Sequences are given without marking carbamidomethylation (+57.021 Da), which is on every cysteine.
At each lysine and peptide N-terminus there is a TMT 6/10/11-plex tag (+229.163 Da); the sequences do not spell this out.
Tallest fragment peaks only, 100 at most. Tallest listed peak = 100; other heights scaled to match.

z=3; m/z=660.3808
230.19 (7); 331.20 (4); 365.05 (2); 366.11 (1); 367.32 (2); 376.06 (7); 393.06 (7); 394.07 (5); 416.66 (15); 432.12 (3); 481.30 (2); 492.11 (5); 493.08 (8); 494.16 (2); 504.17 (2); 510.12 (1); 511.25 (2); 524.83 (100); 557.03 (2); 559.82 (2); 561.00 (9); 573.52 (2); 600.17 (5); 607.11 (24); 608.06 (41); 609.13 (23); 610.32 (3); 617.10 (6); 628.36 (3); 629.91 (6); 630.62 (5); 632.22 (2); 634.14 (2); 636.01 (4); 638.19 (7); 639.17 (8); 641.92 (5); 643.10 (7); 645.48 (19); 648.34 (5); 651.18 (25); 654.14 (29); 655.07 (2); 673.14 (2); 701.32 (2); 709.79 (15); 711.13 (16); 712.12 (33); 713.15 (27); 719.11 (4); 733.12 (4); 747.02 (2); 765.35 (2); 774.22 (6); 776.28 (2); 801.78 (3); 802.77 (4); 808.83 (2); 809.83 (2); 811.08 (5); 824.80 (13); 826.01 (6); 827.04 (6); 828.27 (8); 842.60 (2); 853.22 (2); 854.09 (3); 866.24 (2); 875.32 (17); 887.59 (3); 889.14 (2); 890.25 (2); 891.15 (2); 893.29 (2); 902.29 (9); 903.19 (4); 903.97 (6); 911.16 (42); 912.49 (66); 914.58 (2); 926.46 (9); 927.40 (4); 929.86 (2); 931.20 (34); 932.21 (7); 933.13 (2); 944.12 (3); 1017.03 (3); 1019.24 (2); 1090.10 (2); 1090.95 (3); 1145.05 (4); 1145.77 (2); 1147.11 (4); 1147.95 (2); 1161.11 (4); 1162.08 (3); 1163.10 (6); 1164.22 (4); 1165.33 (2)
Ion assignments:
416.66	y3++ +VKK
524.83	y5++ +SE
709.79	y9++
824.80	y11++ +TE
331.20	b1 +T
931.20	b7
932.21	b7 13C
Match: TTETGPDSEVKK
Probability correct: 0.99
Formula: C77[13C]12H150N17[15N]3O29; Error: +0.7 ppm; Share of listed intensity explained: 22%; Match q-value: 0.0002; Species: Mus musculus; Measured neutral mass: 1978.121 Da; Residues whose order the peaks leave open: T2-E3, T4-D7, S8-E9, V10-K12

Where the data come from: The sample material stems from Mus musculus. The protein sample was treated with trypsin for digestion. The data were collected using CID fragmentation. Fragments were measured at unit resolution, so match them within 0.5 m/z.